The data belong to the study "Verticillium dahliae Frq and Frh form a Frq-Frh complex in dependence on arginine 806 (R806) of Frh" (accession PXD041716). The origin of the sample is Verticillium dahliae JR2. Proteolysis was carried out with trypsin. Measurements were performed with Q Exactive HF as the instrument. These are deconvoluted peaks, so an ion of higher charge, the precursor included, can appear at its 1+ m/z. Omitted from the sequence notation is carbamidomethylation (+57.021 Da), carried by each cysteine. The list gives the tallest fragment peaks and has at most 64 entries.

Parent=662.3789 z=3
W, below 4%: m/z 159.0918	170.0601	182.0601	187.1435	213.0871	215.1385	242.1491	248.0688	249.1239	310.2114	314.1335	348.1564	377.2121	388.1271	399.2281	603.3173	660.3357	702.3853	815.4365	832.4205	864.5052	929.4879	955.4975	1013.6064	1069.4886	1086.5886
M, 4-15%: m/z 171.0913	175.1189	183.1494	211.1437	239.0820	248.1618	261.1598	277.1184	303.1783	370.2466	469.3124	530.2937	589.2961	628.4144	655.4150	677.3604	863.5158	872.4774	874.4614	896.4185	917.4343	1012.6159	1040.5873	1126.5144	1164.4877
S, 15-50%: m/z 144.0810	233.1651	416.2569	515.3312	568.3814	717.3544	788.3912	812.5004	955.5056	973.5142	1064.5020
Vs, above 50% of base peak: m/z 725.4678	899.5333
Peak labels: y1 (175.1189); y2 (303.1783); y3 (416.2569); y4 (515.3312); y5 (628.4144); y6 (725.4678); y7 (812.5004); y8 (899.5333); y9 (1012.6159); b3 (370.2466); b4 (469.3124); b5 (568.3814); b6 (655.4150); b9 (973.5142); b10 (1086.5886); b9-H2O (955.5056); internal-PL-CO (183.1494); internal-TL-CO (187.1435); internal-PL (211.1437); internal-TL (215.1385); internal-QI (242.1491); internal-SC (248.0688); internal-PLV (310.2114)
Match: KQIVVSCGTLSSPLVLQR
Confidence in the match: very strong, 99%
Calculated mass: 1984.1139 Da
Matched intensity: 58%
Bond coverage: 13 of 17
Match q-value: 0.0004
Residues whose order the peaks leave open: K1-I3, C7-T9